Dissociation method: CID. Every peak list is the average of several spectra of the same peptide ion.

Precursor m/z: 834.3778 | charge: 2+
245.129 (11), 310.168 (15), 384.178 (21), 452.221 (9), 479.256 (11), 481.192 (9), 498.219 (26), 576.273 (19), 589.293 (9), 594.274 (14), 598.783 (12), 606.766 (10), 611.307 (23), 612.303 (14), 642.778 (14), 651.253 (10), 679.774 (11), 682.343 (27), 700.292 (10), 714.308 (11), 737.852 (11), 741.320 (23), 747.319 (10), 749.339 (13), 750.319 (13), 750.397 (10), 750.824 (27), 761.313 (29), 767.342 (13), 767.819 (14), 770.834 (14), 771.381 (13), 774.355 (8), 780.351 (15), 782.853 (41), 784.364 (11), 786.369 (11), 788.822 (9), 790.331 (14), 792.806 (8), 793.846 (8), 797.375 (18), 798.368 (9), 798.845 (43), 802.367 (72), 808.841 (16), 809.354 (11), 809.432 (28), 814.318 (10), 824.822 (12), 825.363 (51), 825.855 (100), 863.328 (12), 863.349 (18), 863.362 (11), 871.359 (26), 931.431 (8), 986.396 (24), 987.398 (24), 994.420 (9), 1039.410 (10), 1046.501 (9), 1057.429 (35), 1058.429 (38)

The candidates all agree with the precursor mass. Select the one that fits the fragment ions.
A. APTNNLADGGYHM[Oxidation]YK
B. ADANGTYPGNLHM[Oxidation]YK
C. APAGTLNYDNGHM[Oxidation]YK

Candidate A. Counting the matched b and y ions gives 15 for A, 7 for B and 6 for C.

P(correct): 99%
Matched peaks: 310.168 [y2]; 594.274 [y4]; 814.318 [y6]; 871.359 [y7]; 986.396 [y8]; 1057.429 [y9]; 642.778 [y11(2+)]; 750.319 [y13(2+)]; 798.845 [y14(2+)]; 384.178 [b4]; 498.219 [b5]; 611.307 [b6]; 682.343 [b7]; 797.375 [b8]; 679.774 [b13(2+)]; 761.313 [b14(2+)]; 1039.410 [y9-H2O]; 741.320 [y13-H2O(2+)]; 790.331 [y14-NH3(2+)]; 481.192 [b5-NH3]; 780.351 [b8-NH3]; 802.367 [prec-CH4SO(2+)]; 825.363 [prec-H2O(2+)]; 825.855 [prec-NH3(2+)]; 612.303 [b6 iso1]; 798.368 [b8 iso1]; 987.398 [y8 iso1]; 1058.429 [y9 iso1]